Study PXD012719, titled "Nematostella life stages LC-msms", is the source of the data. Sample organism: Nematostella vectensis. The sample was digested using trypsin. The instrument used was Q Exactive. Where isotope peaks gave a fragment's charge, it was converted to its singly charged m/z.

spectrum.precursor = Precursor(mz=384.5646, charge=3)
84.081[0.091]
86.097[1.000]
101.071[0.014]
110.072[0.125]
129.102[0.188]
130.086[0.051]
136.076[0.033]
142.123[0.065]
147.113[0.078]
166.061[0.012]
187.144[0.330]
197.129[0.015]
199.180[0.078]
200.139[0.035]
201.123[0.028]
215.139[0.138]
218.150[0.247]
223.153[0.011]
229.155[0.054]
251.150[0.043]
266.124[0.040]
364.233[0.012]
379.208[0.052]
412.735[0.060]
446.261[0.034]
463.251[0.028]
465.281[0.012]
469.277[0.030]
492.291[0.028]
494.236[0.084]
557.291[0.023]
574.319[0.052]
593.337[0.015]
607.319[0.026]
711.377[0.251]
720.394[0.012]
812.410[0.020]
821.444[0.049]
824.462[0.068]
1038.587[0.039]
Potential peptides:
1. ITIIHQIDAK 99%
Modified residues: none; Molecular formula: C52H90N14O15; Calculated monoisotopic mass: 1150.6710 Da; Intensity explained: 89%; Species: Nematostella vectensis
Annotation:
- immonium K-NH3, 84.081
- immonium L/I, 86.097
- immonium Q, 101.071
- immonium H, 110.072
- y(1)-H2O, 129.102
- y(1)-NH3, 130.086
- y(1), 147.113
- a(2), 187.144
- b(2)-H2O, 197.129
- y(2)-H2O, 200.139
- y(2)-NH3, 201.123
- b(2), 215.139
- y(2), 218.150
- internal IH-CO, 223.153
- internal IH, 251.150
- internal HQ, 266.124
- internal IIH, 364.233
- internal IHQ, 379.208
- y(7)(2+), 412.735
- y(4), 446.261
- internal TIIH, 465.281
- y(8)(2+), 469.277
- internal IIHQ, 492.291
- internal HQID, 494.236
- y(5)-NH3, 557.291
- y(5), 574.319
- y(6), 711.377
- y(7), 824.462
- y(9), 1038.587